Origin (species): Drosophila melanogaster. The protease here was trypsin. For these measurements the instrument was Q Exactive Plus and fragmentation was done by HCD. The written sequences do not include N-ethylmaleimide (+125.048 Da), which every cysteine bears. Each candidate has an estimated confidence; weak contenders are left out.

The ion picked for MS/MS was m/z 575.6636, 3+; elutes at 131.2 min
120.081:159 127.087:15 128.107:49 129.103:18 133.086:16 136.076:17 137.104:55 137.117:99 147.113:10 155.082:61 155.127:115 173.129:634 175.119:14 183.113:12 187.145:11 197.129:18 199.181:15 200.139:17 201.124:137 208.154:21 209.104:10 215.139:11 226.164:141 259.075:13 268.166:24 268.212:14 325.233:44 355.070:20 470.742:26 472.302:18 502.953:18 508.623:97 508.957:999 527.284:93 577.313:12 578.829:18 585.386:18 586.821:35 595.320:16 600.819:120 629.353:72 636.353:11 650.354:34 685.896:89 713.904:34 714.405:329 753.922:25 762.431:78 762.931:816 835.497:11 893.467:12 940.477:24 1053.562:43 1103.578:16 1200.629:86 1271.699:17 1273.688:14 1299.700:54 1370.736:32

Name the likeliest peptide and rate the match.
#1 SIPGLTER(+10.01)FELFVAK(+8.01) 0.99

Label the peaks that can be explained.
y1 +K(+8.01) 155.127, y2 +A 226.164, y3 +V 325.233, y4 +F 472.302, y5 +L 585.386, y9++ 578.829, y10++ +T 629.353, y11++ +L 685.896, y12++ +G 714.405, y13++ +P 762.931, y13+++ 508.957, b2 +SI 201.124, y1-H2O 137.117, y2-H2O 208.154, y13-H2O++ 753.922, b2-H2O 183.113, a2 173.129, PG-CO internal 127.087, PG internal 155.082, LT-CO internal 187.145, LT-H2O internal 197.129, LT internal 215.139, IPG internal 268.166, immonium F 120.081